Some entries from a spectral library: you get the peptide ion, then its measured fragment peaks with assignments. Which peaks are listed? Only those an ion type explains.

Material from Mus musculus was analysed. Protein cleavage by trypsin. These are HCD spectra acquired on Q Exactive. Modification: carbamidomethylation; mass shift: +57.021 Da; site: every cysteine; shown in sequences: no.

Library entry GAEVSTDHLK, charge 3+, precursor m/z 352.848
74.060	12	y1 2+
84.045	31	E-H2O immonium
84.081	34	K-NH3 immonium
86.097	100	L/I immonium
101.071	96	a2
102.055	37	E immonium
110.071	26	H immonium
129.065	41	b2
129.102	41	y1-H2O
130.086	15	y1-NH3
147.112	19	y1
260.196	9	y2
350.684	15	y6 2+
366.175	8	internal-DHL
397.254	14	y3
441.173	13	internal-STDH
512.283	16	y4
613.328	15	y5
700.360	42	y6
Posterior probability: 0.99

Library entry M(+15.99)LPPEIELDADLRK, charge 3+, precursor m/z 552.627
129.102	26	y1-H2O
130.086	13	y1-NH3
147.112	11	y1
197.128	8	b2-CH4SO
233.131	100	a2
261.125	9	b2
294.181	6	b3-CH4SO
301.683	13	y5 2+
324.155	20	internal-PPE
340.185	10	internal-PEI
416.297	61	y3
437.238	10	internal-LPPE
465.921	6	y12 3+
531.326	5	y4
566.279	14	internal-PPEIE
584.273	6	b5
602.362	25	y5
649.848	25	y11 2+
650.352	25	y11 2+ 13C
698.376	56	y12 2+
717.386	24	y6
830.467	18	y7
959.511	15	y8
1072.597	9	y9
1201.646	7	y10
1298.693	10	y11
Posterior probability: 0.99